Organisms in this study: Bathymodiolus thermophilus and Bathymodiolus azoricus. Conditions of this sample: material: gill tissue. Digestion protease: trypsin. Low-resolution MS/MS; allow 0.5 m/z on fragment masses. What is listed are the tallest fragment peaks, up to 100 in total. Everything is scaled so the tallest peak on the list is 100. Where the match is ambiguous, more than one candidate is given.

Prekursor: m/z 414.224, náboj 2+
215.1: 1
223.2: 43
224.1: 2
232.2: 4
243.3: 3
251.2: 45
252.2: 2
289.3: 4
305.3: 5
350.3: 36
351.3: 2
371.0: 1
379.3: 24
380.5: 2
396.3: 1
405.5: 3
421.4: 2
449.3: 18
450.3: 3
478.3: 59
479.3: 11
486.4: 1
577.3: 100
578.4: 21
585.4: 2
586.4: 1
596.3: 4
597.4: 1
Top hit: SYVVFGR, probability 0.99
Mods: none; Calculated monoisotopic mass: 826.4337 Da; Backbone bonds with an ion: 4 of 6; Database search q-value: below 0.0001; Order taken from the database: S1-Y2, G6-R7
Peak assignments: 232.2 is y2, 379.3 is y3, 478.3 is y4, 577.3 is y5, 289.3 is y5²⁺, 251.2 is b2, 350.3 is b3, 449.3 is b4, 596.3 is b5, 223.2 is a2, 351.3 is b3 M+1, 380.5 is y3 M+1, 450.3 is b4 M+1, 479.3 is y4 M+1, 578.4 is y5 M+1, 597.4 is b5 M+1